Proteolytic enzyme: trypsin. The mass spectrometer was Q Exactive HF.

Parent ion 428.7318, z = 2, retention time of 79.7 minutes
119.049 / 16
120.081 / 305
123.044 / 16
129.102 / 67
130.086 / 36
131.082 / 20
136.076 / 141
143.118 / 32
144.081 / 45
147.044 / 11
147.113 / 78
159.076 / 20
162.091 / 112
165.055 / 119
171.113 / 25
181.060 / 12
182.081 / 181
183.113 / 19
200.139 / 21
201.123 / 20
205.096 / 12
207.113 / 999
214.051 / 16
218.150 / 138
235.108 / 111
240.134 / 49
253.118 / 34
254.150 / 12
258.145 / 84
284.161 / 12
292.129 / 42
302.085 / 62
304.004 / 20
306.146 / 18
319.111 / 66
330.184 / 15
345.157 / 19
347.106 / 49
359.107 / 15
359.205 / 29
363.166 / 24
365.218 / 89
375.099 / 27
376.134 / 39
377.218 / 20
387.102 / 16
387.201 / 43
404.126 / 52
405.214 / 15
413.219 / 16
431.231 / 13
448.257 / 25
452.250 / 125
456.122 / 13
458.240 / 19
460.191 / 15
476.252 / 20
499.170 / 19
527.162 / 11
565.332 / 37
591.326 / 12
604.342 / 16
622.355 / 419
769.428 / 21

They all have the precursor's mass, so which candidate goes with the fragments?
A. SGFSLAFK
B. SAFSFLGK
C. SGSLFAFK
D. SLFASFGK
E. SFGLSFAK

E

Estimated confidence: 99%
Annotation: 147.11: y1, 218.15: y2, 365.22: y3, 452.25: y4, 565.33: y5, 622.36: y6, 769.43: y7, 235.11: b2, 292.13: b3, 405.21: b4, 129.10: y1-H2O, 130.09: y1-NH3, 200.14: y2-H2O, 201.12: y2-NH3, 604.34: y6-H2O, 387.20: b4-H2O, 207.11: a2, 377.22: a4, 143.12: internal GL-CO, 171.11: internal GL, 205.10: internal FG, 240.13: internal GLS-H2O, 258.15: internal GLS, 306.15: internal SFA, 120.08: F immonium